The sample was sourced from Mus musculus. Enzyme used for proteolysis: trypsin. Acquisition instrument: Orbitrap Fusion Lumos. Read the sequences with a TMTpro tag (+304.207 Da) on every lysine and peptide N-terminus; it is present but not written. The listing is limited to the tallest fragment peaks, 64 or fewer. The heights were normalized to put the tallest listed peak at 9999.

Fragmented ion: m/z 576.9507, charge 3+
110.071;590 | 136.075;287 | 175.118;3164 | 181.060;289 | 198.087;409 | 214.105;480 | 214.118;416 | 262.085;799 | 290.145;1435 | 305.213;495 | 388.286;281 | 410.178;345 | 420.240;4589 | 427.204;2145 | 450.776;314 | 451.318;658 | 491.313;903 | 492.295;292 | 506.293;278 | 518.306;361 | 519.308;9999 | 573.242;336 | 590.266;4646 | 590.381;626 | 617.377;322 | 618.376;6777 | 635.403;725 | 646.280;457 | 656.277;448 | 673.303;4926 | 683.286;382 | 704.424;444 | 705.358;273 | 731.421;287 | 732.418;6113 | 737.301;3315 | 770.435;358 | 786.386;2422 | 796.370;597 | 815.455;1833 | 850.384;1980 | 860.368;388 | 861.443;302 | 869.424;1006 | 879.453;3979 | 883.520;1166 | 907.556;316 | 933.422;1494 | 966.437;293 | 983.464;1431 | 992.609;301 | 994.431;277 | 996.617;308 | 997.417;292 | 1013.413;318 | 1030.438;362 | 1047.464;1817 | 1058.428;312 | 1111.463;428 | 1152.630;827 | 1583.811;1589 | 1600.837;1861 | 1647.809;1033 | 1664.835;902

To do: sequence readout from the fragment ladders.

Precursor record: m/z 576.9507 | charge 3+ | neutral mass 1727.830 Da.

Series: y; read from: C-terminus; start: water plus a proton (19.018):
y1 175.118: +156.100 = R
y2 290.145: +115.027 = D
y3 427.204: +137.059 = H
y4 590.266: +163.062 = Y
y5 737.301: +147.035 = M(+15.99)
y6 850.384: +113.083 = L/I
y7 997.417: +147.033 = M(+15.99)
y8 1111.463: +114.046 = N
Step from the final y ion to the whole peptide (MH+): 617.37 = a gap, left open

b ions read from the N-terminal end; the starting point is a proton (1.007):
b1 420.240: +419.233 = D with the terminal +304.21
b2 519.308: +99.068 = V
b3 618.376: +99.068 = V
b4 732.418: +114.042 = N
b5 879.453: +147.035 = M(+15.99)

Result: DVVNM(ox)LM(ox)YHDR, 1727.830 Da (calculated). The mass differences alone cannot distinguish L from I.

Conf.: confident
Peaks accounted for:
519.308,b2
618.376,b3
732.418,b4
673.303,y5-CH4SO
590.266,y4
420.240,b1
879.453,b5
737.301,y5
175.118,y1
786.386,y6-CH4SO
427.204,y3
850.384,y6
815.455,b5-CH4SO
1047.464,y8-CH4SO
933.422,y7-CH4SO
290.145,y2
491.313,a2
262.085,internal NM(ox)
590.381,a3
110.071,H immonium
305.213,intact tag
214.105,y3^2+
704.424,a4
1111.463,y8
214.118,internal VN
410.178,y3-NH3
573.242,y4-NH3
861.443,b5-H2O
997.417,y7
136.075,Y immonium